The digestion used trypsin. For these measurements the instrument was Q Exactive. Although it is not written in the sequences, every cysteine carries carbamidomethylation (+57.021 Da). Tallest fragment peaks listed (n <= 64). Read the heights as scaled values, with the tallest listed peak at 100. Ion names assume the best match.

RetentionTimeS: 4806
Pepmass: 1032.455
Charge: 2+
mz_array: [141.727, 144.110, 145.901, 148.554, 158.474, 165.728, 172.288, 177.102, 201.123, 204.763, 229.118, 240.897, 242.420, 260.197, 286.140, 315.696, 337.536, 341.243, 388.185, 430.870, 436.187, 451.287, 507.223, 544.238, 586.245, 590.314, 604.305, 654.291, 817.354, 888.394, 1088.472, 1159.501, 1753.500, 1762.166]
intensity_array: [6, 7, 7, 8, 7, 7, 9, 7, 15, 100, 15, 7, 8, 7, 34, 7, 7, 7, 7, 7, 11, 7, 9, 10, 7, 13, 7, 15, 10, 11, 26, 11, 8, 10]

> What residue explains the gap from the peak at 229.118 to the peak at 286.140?
The match is glycine (G): gap 57.022, residue mass 57.021.

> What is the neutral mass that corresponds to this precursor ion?
The value is 2062.895 Da, the product of (m/z − 1.00728) and 2.

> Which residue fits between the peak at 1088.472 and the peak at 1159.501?
That is a gap of 71.029, so it matches alanine (A) (residue mass 71.037).

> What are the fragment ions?
y3 +CEK 436.187, y4 +A 507.223, y5 +F 654.291, y6 +Y 817.354, y7 +A 888.394, y9 +AE 1088.472, y10 +A 1159.501, b2 +DL 229.118, b3 +G 286.140, a2 201.123

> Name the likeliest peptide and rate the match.
DLGFSEQQAAEAYFACEK - very strong